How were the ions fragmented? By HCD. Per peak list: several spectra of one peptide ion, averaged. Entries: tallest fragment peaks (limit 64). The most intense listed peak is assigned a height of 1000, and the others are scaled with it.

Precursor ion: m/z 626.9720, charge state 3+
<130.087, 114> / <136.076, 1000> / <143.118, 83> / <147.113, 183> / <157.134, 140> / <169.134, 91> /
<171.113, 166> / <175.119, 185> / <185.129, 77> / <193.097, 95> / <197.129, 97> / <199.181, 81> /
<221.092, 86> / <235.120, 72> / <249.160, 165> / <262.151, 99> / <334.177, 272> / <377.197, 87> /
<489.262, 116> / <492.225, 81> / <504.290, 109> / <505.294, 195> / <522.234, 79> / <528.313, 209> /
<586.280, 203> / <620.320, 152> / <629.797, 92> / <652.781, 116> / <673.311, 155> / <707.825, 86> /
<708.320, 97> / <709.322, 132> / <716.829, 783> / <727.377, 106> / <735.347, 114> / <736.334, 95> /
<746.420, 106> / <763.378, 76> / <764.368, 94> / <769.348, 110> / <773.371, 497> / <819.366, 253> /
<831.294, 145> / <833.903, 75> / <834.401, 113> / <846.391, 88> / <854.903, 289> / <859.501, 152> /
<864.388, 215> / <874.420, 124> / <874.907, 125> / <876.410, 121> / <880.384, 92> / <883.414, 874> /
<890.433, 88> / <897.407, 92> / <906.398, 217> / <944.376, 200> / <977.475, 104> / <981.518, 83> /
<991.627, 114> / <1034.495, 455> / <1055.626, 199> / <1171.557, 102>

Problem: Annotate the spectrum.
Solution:
147.113  y1
505.294  y4
620.320  y5
735.347  y6
864.388  y7
977.475  y8
1034.495  y9
1171.557  y10
586.280  y10++
629.797  y11++
673.311  y12++
716.829  y13++
773.371  y14++
854.903  y15++
883.414  y16++
171.113  b2
334.177  b3
130.087  y1-NH3
707.825  y13-H2O++
708.320  y13-NH3++
764.368  y14-H2O++
874.907  y16-NH3++
143.118  a2
193.097  GY-CO internal
221.092  GY internal
136.076  Imm-Y

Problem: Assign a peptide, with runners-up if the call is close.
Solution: IGYLSSSHGIEDDAMRK
Reliability: confident, 99%
Other contenders: none found

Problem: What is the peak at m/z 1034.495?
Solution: The annotation at m/z 1034.495 is y9, which stands for the last 9 residues (GIEDDAMRK), charge 1+.

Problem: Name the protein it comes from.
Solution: HTH-type transcriptional regulator GalS (galS, P25748), residues 179 to 195.

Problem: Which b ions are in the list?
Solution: b2 and b3.

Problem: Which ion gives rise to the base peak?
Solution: Peak m/z 136.076 -> Imm-Y: the immonium ion of tyrosine.